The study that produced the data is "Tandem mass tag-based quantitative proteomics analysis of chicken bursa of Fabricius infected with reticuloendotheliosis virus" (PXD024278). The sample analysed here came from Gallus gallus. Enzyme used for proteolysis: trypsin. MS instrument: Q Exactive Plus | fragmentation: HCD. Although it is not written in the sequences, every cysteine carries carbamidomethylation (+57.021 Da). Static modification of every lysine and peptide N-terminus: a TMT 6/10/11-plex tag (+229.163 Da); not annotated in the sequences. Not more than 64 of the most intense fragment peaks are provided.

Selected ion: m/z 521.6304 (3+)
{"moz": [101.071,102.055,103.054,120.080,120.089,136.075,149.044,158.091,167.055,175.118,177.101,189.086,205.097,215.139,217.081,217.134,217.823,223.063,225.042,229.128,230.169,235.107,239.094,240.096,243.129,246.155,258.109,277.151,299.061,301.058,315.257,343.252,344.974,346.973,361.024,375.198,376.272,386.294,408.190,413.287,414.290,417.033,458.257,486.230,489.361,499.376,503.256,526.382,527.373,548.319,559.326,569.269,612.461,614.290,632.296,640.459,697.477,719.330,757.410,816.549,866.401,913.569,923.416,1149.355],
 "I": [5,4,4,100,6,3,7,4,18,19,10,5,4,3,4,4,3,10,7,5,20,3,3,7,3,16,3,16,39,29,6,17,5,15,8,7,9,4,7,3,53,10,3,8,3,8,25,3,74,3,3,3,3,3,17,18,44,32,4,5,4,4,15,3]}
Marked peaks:
175.118: y1+ +R
246.155: y2+ +A
375.198: y3+ +E
503.256: y4+ +Q
632.296: y5+ +E
719.330: y6+ +S
866.401: y7+ +F
923.416: y8+ +G
343.252: b1+ +L
414.290: b2+ +A
527.373: b3+ +L
640.459: b4+ +L
697.477: b5+ +G
158.091: y1-NH3+
229.128: y2-NH3+
486.230: y4-NH3+
243.129: y4-H2O++
614.290: y5-H2O+
913.569: b7-H2O+
315.257: a1+
386.294: a2+
499.376: a3+
612.461: a4+
177.101: internal GF-CO
189.086: internal SE-CO
205.097: internal GF
217.081: internal SE
235.107: internal FS
240.096: internal EQ-H2O
258.109: internal EQ
101.071: imm. Q
102.055: imm. E
120.080: imm. F
230.169: whole tag
Call: LALLGFSEQEAR
Conf.: very strong
Formula: C67[13C]4H116N17[15N]O21 | Intensity explained: 70% | Bond coverage: 11 of 11 | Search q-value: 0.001 | From protein: Negative regulator of ubiquitin like proteins 1 (NUB1, E1BZ00) | Residues: 379-390 | Protein's organism: Gallus gallus | Measured neutral mass: 1561.869 Da